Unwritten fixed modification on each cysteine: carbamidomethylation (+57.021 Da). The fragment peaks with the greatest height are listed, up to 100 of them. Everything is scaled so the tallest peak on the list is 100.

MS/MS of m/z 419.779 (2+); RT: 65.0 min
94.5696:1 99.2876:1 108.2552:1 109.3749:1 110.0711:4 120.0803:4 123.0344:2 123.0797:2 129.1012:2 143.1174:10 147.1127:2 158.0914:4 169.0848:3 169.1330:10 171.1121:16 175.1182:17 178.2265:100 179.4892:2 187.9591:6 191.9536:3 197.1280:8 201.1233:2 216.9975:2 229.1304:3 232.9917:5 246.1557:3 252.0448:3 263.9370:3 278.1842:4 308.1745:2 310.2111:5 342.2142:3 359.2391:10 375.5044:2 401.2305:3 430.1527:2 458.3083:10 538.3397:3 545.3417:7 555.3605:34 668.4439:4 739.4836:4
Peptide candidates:
#1 VALPVIAR, probability 0.99
Calculated mass: 837.5436 Da | Explained intensity: 40% | Observed mass: 837.543 Da | Peptide ends: one end was not made by the enzyme
Peak annotations: 143.1174 is a2, 158.0914 is y1-17, 171.1121 is b2, 175.1182 is y1, 229.1304 is y2-17, 246.1557 is y2, 278.1842 is y5^2, 310.2111 is internal LPV, 342.2142 is y3-17, 359.2391 is y3, 458.3083 is y4, 555.3605 is y5, 668.4439 is y6, 739.4836 is y7

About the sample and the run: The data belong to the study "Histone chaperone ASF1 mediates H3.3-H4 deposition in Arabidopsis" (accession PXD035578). Sample species: Arabidopsis thaliana. Sample conditions: strain: Col-0; method: IP-MS, 140 min gradient, Orbitrap. Proteolysis: trypsin. Fragmentation: HCD.